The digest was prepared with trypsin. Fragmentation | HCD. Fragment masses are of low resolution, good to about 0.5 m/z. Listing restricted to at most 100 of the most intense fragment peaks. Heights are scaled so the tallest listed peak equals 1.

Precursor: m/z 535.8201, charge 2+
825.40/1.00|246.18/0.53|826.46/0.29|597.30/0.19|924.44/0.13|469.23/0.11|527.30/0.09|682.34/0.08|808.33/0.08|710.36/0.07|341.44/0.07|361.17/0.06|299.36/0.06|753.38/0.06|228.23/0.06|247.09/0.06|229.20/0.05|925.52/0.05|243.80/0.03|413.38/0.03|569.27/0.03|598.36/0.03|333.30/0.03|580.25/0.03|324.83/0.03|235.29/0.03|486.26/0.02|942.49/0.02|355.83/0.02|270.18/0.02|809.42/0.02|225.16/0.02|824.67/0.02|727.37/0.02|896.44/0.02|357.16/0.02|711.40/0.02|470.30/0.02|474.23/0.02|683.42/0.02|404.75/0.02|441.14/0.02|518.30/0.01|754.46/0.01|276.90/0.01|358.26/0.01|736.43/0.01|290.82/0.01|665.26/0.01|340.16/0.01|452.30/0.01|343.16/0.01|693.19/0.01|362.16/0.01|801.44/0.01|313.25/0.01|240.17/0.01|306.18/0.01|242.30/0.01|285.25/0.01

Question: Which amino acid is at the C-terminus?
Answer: It is lysine (K).

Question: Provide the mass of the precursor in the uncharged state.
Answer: That works out to 1069.626 Da: (m/z − 1.00728) × 2.

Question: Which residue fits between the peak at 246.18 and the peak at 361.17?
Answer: Observed difference: 114.99. Matching residue: aspartate (D). Residue mass: 115.03.

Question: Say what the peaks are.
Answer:
ion	m/z
b7+	825.40
y2+	246.18
b7+ M+1	826.46
b5+	597.30
b8+	924.44
b4+	469.23
a6+	682.34
b7-NH3+	808.33
b6+	710.36
y3+	361.17
b8+ M+1	925.52
a5+	569.27
b5+ M+1	598.36
b5-NH3+	580.25
b7-NH3+ M+1	809.42
b6+ M+1	711.40
b4+ M+1	470.30
y3+ M+1	362.16

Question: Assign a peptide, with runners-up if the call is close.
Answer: RLAQQIDVK (firm)

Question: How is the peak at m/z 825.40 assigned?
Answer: m/z 825.40 is due to b7+, that is, the first 7 residues (RLAQQID), charge 1+.